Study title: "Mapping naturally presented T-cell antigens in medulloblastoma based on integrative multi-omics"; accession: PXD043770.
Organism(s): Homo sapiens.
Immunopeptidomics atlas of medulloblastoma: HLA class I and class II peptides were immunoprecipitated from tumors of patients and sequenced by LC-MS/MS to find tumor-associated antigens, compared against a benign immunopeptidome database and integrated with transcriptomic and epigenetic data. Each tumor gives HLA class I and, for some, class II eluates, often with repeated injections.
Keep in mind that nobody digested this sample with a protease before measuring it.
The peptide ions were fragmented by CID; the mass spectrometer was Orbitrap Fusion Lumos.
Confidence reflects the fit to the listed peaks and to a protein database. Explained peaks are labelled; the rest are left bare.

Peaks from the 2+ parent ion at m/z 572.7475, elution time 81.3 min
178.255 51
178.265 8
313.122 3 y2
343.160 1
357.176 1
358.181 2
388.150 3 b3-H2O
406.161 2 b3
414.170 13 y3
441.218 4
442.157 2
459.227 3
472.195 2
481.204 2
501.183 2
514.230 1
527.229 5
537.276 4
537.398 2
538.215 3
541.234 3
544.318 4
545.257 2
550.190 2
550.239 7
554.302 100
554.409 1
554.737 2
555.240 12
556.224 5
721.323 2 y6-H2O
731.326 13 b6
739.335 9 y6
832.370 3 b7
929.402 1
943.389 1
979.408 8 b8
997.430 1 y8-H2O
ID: EEFPDLTM(+15.99)F, probability 99%
PTMs: oxidation on M8
Elemental formula: C52H73N9O18S
Theoretical neutral mass: 1143.4794 Da
Explained intensity: 19%
Cleavages seen: 4 of 8